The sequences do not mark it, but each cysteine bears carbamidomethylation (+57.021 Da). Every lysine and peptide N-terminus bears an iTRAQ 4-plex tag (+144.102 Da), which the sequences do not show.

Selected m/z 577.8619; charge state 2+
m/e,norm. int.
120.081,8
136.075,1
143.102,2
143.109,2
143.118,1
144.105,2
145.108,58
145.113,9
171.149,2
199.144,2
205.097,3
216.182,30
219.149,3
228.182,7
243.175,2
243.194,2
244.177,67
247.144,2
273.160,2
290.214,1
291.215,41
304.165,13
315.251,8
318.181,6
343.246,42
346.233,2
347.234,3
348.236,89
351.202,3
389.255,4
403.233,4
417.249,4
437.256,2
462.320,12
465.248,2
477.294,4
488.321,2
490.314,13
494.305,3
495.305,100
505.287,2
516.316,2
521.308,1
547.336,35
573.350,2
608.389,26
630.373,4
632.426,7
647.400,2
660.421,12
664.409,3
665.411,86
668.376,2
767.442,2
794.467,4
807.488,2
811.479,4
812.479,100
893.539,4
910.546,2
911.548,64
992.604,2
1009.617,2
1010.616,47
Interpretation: VVFGLFGK, 99%
Mods: only the fixed ones
Chemical formula: C52[13C]6H91N11[15N]2O11
Precursor mass error: -0.9 ppm
Matched intensity: 85%
Bond coverage: 7 of 7
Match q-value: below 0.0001
Protein match: Peptidyl-prolyl cis-trans isomerase B (Ppib, P24369)
Protein's organism: Mus musculus
Precursor neutral mass: 1153.709 Da
Order taken from the database: none
Ions assigned: 120.081 = imm F; 145.108 = tag ion; 205.097 = int. FG; 216.182 = a1+; 219.149 = int. VF-CO; 244.177 = b1+; 247.144 = int. VF; 291.215 = y1+; 304.165 = int. VFG; 315.251 = a2+; 318.181 = int. FGL; 343.246 = b2+; 348.236 = y2+; 417.249 = int. VFGL; 462.320 = a3+; 465.248 = int. FGLF; 477.294 = y3-H2O+; 490.314 = b3+; 495.305 = y3+; 547.336 = b4+; 608.389 = y4+; 632.426 = a5+; 660.421 = b5+; 665.411 = y5+; 807.488 = b6+; 812.479 = y6+; 911.548 = y7+

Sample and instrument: The sample was prepared from Mus musculus. Sample conditions: material: sperm; itraq mix: Cmtm4 knockout and wild type. Proteins were digested with trypsin. Tandem mass spectra were obtained on Q Exactive.